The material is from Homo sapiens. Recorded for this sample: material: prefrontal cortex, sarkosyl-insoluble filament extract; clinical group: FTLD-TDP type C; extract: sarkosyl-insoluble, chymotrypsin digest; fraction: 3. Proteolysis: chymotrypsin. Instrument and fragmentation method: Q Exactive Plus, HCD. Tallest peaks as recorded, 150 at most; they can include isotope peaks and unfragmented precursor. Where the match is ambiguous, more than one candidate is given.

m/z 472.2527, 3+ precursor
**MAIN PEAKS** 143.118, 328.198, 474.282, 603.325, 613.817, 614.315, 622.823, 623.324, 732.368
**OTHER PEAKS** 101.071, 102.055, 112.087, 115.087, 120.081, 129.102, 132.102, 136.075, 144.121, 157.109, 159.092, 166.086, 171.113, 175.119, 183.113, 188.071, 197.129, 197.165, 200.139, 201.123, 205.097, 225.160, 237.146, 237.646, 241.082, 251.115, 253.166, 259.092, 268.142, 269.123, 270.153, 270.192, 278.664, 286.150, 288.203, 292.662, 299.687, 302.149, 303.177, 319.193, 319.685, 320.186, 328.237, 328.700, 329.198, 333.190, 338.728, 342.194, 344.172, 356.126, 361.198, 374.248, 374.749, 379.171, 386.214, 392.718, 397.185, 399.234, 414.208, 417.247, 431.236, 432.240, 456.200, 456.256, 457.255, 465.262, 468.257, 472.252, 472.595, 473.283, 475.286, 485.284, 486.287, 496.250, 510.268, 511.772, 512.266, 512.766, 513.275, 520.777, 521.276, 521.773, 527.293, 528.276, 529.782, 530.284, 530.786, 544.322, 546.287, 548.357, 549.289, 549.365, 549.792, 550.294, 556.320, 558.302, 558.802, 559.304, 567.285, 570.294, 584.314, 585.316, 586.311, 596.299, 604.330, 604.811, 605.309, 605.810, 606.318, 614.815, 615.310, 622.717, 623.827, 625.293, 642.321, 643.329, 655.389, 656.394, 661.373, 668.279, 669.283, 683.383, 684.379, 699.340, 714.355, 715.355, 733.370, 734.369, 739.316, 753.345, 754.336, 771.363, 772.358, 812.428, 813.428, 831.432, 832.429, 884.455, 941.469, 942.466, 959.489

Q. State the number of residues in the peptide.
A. It has 11 residues.

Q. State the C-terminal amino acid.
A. Tryptophan [W].

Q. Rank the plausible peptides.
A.
- GLERQVEELRW - confident

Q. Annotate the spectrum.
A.
- 143.118: a2
- 622.823: y9²⁺
- 623.324: y9²⁺ isotope
- 732.368: y5
- 603.325: y4
- 614.315: y9-NH3²⁺
- 474.282: y3
- 613.817: y9-H2O²⁺
- 558.302: y8²⁺
- 584.314: b5
- 623.827: y9²⁺ 2nd isotope
- 171.113: b2
- 614.815: y9-NH3²⁺ isotope
- 102.055: imm E
- 733.370: y5 isotope
- 683.383: b6
- 604.330: y4 isotope
- 159.092: imm W
- 456.256: b4
- 585.316: y4-H2O
- 558.802: y8²⁺ isotope
- 361.198: y2
- 475.286: y3 isotope
- 655.389: a6
- 714.355: y5-H2O
- 472.252: parent³⁺
- 556.320: a5
- 144.121: a2 isotope
- 286.150: internal-ER
- 344.172: y2-NH3
- 205.097: y1
- 414.208: internal-ERQ
- 831.432: y6
- 812.428: b7
- 559.304: y8²⁺ 2nd isotope
- 528.276: internal-EELR
- 457.255: b4 isotope
- 715.355: y5-H2O isotope
- 942.466: y7-NH3
- 959.489: y7
- 734.369: y5 2nd isotope
- 513.275: internal-ERQV
- 941.469: b8
- 399.234: internal-LER
- 112.087: imm R-NH3
- 813.428: b7 isotope
- 101.071: imm Q
- 268.142: internal-ER-H2O
- 292.662: b5²⁺
- 832.429: y6 isotope
- 567.285: b5-NH3
- 656.394: a6 isotope
- 342.194: b6²⁺
- 527.293: internal-LERQ
- 270.192: internal-LR
- 241.082: internal-EE-H2O
- 333.190: b6-H2O²⁺
- 259.092: internal-EE

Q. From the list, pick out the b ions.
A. b2, b4, b5, b6, b7 and b8.

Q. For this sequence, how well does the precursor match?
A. theoretical_mz=472.2528; error=-0.1 ppm.

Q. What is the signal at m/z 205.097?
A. m/z 205.097 is y1: the last residue (W), charge 1+.